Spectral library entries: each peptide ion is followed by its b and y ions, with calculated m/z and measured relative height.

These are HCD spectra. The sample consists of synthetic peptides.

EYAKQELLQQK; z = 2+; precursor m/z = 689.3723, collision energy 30
147.113 35 y1
275.171 46 y2
293.113 45 b2
364.150 14 b3
403.230 34 y3
492.245 4 b4
507.801 60 y8++
516.314 47 y4
543.319 72 y9++
552.290 2 b9++
620.304 19 b5
624.851 39 y10++
629.398 42 y5
749.346 18 b6
758.441 62 y6
862.430 22 b7
886.499 100 y7
975.515 30 b8
1014.594 52 y8
1085.631 57 y9
1103.573 18 b9
1231.632 9 b10

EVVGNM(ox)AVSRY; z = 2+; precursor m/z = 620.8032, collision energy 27
182.081 3 y1
229.118 67 b2
328.187 9 b3
338.182 10 y2
371.681 4 y6++
385.208 2 b4
425.214 66 y3
428.703 9 y7++
457.213 6 y8++
499.251 3 b5
506.748 71 y9++
524.283 31 y4
530.266 2 b10++
556.282 3 y10++
595.320 43 y5
646.286 2 b6
717.324 2 b7
742.355 22 y6
816.392 2 b8
856.398 18 y7
913.420 100 y8
1012.488 45 y9
1111.556 1 y10

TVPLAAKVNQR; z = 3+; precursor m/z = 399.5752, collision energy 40
175.119 100 y1
201.123 27 b2
298.176 5 b3
303.178 13 y2
322.696 31 y5++
358.214 38 y6++
393.733 50 y7++
417.220 51 y3
450.275 22 y8++
516.289 96 y4
644.384 51 y5
715.421 58 y6
786.458 99 y7
899.542 23 y8

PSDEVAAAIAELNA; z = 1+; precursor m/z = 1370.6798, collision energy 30
300.119 21 b3
429.162 49 b4
528.230 54 b5
599.267 41 b6
670.304 53 b7
741.341 100 b8
854.425 36 b9
925.463 14 b10
1054.505 17 b11

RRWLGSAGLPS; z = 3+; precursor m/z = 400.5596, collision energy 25
106.050 1 y1
157.108 1 b2++
203.103 36 y2
250.148 1 b3++
306.690 1 b4++
313.210 1 b2
316.187 1 y3
373.208 1 y4
378.717 1 b6++
414.235 1 b7++
442.746 36 b8++
499.288 100 b9++
499.289 100 b3
884.485 4 b8

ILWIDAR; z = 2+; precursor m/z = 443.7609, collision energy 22
175.119 1 y1
227.175 31 b2
246.156 10 y2
330.677 13 y5++
361.183 7 y3
387.219 5 y6++
413.255 5 b3
474.267 18 y4
526.339 1 b4
641.366 1 b5
660.346 100 y5
773.430 11 y6

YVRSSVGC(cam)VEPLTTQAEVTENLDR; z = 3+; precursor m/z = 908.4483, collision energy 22
175.119 1 y1
290.146 1 y2
504.750 1 b9++
517.273 2 y4
569.271 2 b10++
617.798 1 b11++
638.312 1 y11++
646.315 2 y5
674.340 1 b12++
688.836 1 y12++
692.373 1 b6
724.864 1 b13++
747.363 5 y6
775.388 1 b14++
793.905 5 y14++
839.417 1 b15++
846.432 3 y7
874.935 2 b16++
909.425 100 b8
939.457 2 b17++
975.474 5 y8
1008.493 1 b9
1046.511 4 y9
1137.536 6 b10
1174.570 2 y10
1275.618 2 y11
1347.673 1 b12
1376.665 1 y12
1448.720 1 b13
1586.802 2 y14

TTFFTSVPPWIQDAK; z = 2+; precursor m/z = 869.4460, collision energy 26
147.113 2 y1
203.103 2 b2
218.150 1 y2
350.171 4 b3
461.235 3 y4
477.756 2 y8++
497.239 4 b4
574.320 3 y5
598.287 3 b5
685.319 1 b6
760.399 2 y6
784.388 2 b7
857.452 4 y7
954.504 100 y8
1053.573 6 y9
1140.605 9 y10
1241.652 10 y11
1388.721 5 y12